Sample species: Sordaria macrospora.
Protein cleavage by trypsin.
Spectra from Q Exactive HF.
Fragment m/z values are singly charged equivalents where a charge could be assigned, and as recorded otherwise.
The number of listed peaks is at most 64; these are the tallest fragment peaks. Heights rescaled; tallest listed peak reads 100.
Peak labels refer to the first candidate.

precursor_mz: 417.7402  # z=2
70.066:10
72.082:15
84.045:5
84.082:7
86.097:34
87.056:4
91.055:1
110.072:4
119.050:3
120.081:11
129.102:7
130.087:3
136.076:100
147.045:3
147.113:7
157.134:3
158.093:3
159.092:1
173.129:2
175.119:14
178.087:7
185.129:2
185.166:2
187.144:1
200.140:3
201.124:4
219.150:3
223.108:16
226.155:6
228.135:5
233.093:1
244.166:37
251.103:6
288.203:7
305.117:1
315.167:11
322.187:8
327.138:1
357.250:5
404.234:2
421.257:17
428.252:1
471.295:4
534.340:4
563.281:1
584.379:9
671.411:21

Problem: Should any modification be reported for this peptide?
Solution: No.

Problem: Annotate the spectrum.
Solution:
70.066	imm. P
84.082	imm. K-NH3
86.097	imm. L/I
87.056	imm. N
129.102	y1-H2O
130.087	y1-NH3
136.076	imm. Y
147.113	y1
173.129	internal-SL-CO
200.140	internal-LN-CO
201.124	internal-SL
223.108	a2
226.155	y2-H2O
228.135	internal-LN
233.093	b2-H2O
244.166	y2
251.103	b2
315.167	internal-SLN
357.250	y3
428.252	internal-SLNL
471.295	y4
584.379	y5
671.411	y6

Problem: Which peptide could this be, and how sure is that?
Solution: YSLNLPK (99%)

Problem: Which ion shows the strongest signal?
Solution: The signal at m/z 136.076 corresponds to imm. Y, namely the immonium ion of tyrosine.

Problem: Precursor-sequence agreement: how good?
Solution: The mass error is +1.4 ppm, as the calculated m/z is 417.7396.

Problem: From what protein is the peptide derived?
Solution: 3-isopropylmalate dehydrogenase (LEU1, Q6TWC4), residues 317 to 323; the same sequence is also encoded elsewhere (other genes: 1).

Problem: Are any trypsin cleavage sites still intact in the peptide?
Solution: No missed cleavages.